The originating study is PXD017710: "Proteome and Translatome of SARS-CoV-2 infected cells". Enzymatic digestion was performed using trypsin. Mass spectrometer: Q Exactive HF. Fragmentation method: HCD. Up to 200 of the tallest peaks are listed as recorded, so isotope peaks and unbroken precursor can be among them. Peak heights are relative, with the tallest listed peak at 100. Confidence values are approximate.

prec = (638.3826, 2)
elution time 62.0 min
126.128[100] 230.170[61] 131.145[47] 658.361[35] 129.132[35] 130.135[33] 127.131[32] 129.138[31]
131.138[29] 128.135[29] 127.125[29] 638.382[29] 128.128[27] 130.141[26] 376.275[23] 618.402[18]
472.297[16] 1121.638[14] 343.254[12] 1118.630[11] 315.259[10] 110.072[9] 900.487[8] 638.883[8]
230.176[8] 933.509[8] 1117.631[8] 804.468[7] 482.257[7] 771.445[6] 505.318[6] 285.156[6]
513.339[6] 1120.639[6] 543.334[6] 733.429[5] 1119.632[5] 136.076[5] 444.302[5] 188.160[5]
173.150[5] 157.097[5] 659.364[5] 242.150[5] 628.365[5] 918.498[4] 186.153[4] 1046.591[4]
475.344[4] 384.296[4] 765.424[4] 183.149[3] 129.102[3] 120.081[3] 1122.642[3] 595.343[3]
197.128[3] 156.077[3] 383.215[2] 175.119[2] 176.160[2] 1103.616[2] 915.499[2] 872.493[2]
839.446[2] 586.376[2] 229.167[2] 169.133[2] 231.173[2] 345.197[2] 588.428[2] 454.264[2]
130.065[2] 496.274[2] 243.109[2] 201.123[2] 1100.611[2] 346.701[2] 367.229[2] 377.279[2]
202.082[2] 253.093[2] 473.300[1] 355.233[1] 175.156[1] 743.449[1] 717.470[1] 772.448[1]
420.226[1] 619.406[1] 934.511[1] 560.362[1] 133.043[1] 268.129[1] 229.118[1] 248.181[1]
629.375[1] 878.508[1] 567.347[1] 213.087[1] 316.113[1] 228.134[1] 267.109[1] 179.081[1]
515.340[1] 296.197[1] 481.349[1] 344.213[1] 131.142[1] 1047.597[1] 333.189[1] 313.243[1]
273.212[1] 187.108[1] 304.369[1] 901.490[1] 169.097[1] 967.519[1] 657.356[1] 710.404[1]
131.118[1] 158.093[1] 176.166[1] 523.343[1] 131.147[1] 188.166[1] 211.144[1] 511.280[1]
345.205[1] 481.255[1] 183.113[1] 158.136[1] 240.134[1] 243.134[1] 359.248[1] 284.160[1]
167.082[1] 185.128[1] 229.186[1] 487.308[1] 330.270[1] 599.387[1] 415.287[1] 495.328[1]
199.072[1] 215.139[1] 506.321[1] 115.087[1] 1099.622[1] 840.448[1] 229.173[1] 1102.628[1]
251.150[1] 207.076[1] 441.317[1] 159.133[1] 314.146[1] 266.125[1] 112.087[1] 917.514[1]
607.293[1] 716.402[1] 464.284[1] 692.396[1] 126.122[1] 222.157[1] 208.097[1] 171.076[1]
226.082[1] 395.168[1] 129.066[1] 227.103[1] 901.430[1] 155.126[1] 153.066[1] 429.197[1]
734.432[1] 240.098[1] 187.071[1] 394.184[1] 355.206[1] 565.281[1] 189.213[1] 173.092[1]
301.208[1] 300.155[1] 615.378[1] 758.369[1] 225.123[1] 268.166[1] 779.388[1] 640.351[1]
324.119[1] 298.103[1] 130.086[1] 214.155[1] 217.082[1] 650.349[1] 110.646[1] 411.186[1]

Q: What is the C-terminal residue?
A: Lysine (K)

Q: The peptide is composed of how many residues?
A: The peptide is 7 residues long.

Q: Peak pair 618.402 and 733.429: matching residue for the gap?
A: The interval measures 115.027 and matches aspartate (D), residue mass 115.027.

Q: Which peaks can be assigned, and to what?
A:
ion	m/z
y1+ +K(+229.16)	376.275
y2+ +E	505.318
y3+ +L	618.402
y4+ +D	733.429
y5+ +A	804.468
y6+ +E	933.509
b1+ +(+229.16)-L	343.254
b2+ +E	472.297
b3+ +A	543.334
b4+ +D	658.361
b5+ +L	771.445
b6+ +E	900.487
y1-NH3+	359.248
y2-H2O+	487.308
y4-NH3+	716.402
y6-H2O+	915.499
b4-H2O+	640.351
a1+	315.259
a2+	444.302
a3+	515.340
a5+	743.449
a6+	872.493
parent++	638.382
int. EAD-H2O	298.103
int. ADL	300.155
int. EAD	316.113
int. EADL	429.197
cleaved tag	230.170
reporter ion	126.122
reporter ion	126.128
reporter ion	127.125
reporter ion	127.131
reporter ion	128.128
reporter ion	128.135
reporter ion	129.132
reporter ion	129.138
reporter ion	130.135
reporter ion	130.141
reporter ion	131.138
reporter ion	131.142
reporter ion	131.145
reporter ion	131.147
cleaved tag iso1	231.173
y1+ iso1	377.279
b2+ iso1	473.300
y2+ iso1	506.321
y3+ iso1	619.406
parent++ iso1	638.883
b4+ iso1	659.364
y4+ iso1	734.432
b5+ iso1	772.448
b6+ iso1	901.490
y6+ iso1	934.511

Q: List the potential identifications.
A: (+229.16)-LEADLEK(+229.16) - 95%